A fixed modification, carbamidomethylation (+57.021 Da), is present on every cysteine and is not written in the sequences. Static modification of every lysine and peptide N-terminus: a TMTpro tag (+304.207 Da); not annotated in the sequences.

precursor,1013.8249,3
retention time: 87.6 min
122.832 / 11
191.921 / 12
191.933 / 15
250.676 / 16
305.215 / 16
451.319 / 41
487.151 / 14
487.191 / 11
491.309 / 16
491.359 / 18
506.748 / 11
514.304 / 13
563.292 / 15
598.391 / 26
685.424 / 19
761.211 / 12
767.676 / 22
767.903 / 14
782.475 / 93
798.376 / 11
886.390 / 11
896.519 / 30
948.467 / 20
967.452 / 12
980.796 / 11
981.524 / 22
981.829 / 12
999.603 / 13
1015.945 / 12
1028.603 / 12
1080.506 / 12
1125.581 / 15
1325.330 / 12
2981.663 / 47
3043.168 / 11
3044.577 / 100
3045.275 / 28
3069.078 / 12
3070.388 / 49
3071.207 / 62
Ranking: {"RQS[+79.9663]QQLPEEDCM[+15.9949]QLNPSFK": 0.99}
Mods: phosphorylation on S3 and oxidation on M12
Elemental formula: C113[13C]14H206N31[15N]4O44PS2
Theoretical neutral mass: 3038.4488 Da
Matched intensity: 35%
Bond coverage: 9 of 18
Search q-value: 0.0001
Protein: Inactive phospholipid phosphatase 7 (Plpp7, Q91WB2)
Measured neutral mass: 3038.453 Da
Stretches of unproven order: R1-Q5, P7-D10, C11-Q13
Annotated peaks:
122.832 / 11 "n/a"
191.921 / 12 "n/a"
191.933 / 15 "n/a"
250.676 / 16 "n/a"
305.215 / 16 "tag ion"
451.319 / 41 "y1"
487.151 / 14 "n/a"
487.191 / 11 "n/a"
491.309 / 16 "n/a"
491.359 / 18 "n/a"
506.748 / 11 "b5(2+)"
514.304 / 13 "b6-H3PO4(2+)"
563.292 / 15 "b6(2+)"
598.391 / 26 "y2"
685.424 / 19 "y3"
761.211 / 12 "n/a"
767.676 / 22 "n/a"
767.903 / 14 "n/a"
782.475 / 93 "y4"
798.376 / 11 "b10(2+)"
886.390 / 11 "n/a"
896.519 / 30 "y5"
948.467 / 20 "n/a"
967.452 / 12 "n/a"
980.796 / 11 "n/a"
981.524 / 22 "n/a"
981.829 / 12 "n/a"
999.603 / 13 "n/a"
1015.945 / 12 "b13(2+)"
1028.603 / 12 "n/a"
1080.506 / 12 "b15-H3PO4(2+)"
1125.581 / 15 "b6"
1325.330 / 12 "n/a"
2981.663 / 47 "n/a"
3043.168 / 11 "n/a"
3044.577 / 100 "n/a"
3045.275 / 28 "n/a"
3069.078 / 12 "n/a"
3070.388 / 49 "n/a"
3071.207 / 62 "n/a"

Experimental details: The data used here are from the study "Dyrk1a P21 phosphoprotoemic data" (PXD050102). Taxon: Mus musculus. The study characterises knock-in mice carrying a human autism-linked Dyrk1a frameshift mutation (I48K) and tests whether early chronic lithium treatment rescues their phenotypes. Whole-brain phospho-proteomes were compared between wild-type and mutant mice, vehicle- or lithium-treated, at postnatal day 21. Only two fraction runs are deposited, so each run likely holds several conditions. Conditions of this sample: material: whole brain; time: postnatal day 21; extract: phosphopeptide immunoaffinity enrichment. Digestion protease: trypsin. Acquired on Orbitrap Fusion with HCD.